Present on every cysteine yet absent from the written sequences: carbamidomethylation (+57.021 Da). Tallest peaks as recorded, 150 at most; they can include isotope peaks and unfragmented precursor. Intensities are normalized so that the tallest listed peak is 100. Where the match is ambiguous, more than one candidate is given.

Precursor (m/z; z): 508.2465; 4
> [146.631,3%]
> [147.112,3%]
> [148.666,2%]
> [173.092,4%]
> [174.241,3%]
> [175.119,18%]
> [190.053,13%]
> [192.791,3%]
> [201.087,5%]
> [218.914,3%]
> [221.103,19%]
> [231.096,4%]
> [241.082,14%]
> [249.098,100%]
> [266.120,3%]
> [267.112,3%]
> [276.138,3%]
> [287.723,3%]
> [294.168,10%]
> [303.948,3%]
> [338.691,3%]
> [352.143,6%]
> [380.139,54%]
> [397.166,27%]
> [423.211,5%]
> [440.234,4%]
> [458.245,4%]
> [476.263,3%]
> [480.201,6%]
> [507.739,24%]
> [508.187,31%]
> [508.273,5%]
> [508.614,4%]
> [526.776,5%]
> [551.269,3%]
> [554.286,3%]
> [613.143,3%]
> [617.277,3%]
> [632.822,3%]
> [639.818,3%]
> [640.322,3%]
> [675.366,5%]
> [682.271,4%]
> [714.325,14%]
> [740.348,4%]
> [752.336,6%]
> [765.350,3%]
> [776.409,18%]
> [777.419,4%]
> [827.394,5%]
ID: RHEQSGGPEHGPERGPFR, 90%
Modifications: none; Theoretical neutral mass: 2028.9627 Da; Share of listed intensity explained: 14%; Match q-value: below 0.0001; Observed mass: 2028.957 Da
Marked peaks: [(175.119, "y1"), (276.138, "b4^2+"), (294.168, "b2"), (423.211, "b3"), (458.245, "y8^2+"), (476.263, "y4"), (526.776, "y9^2+"), (551.269, "b4"), (639.818, "y11^2+"), (640.322, "y11^2+ 13C"), (740.348, "y14^2+"), (752.336, "b7")]

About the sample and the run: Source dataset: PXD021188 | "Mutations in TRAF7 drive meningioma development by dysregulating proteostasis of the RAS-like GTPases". Sample species: Homo sapiens. Sample details: material: primary meningeal cells; extract: tryptic digest, total proteome. Proteolysis: trypsin. Data were collected on Q Exactive HF.